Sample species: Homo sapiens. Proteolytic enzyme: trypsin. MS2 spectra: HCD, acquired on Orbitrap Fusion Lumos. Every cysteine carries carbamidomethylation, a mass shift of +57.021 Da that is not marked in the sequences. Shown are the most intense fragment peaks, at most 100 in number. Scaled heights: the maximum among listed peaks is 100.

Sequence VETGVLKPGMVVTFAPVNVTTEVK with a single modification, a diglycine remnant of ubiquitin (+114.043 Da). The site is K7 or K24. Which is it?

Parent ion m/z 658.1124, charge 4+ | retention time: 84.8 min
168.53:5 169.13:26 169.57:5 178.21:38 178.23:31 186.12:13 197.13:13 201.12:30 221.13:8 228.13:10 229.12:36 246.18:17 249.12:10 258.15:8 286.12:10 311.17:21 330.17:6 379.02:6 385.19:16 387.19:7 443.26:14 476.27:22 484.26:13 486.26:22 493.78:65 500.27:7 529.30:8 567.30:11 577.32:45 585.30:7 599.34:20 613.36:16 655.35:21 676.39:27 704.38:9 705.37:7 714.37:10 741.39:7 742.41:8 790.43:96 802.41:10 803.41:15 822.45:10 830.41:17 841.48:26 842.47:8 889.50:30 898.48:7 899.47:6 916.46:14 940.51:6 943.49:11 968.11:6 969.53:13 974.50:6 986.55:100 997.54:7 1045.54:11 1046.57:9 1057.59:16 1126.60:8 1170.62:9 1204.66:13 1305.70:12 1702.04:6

The site is K7, and the peptide is written VETGVLK[+114.0429]PGMVVTFAPVNVTTEVK. Supporting ion data: y9^2 at 493.78, y8 at 889.50 and y9 at 986.55. Fit: K7, not K24.

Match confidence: 99%
Fragment assignments:
246.18 → y2
476.27 → y4
577.32 → y5
676.39 → y6
790.43 → y7
889.50 → y8
986.55 → y9
493.78 → y9^2
1057.59 → y10
529.30 → y10^2
1204.66 → y11
1305.70 → y12
229.12 → b2
387.19 → b4
486.26 → b5
599.34 → b6
841.48 → b7
1126.60 → b10
822.45 → b15^2
969.53 → y9-17
201.12 → a2
169.13 → PV-28 internal
197.13 → PV internal
221.13 → TF-28 internal
249.12 → TF internal
258.15 → TGV internal
286.12 → PGM internal
311.17 → PVN internal
385.19 → PGMV internal
484.26 → PGMVV internal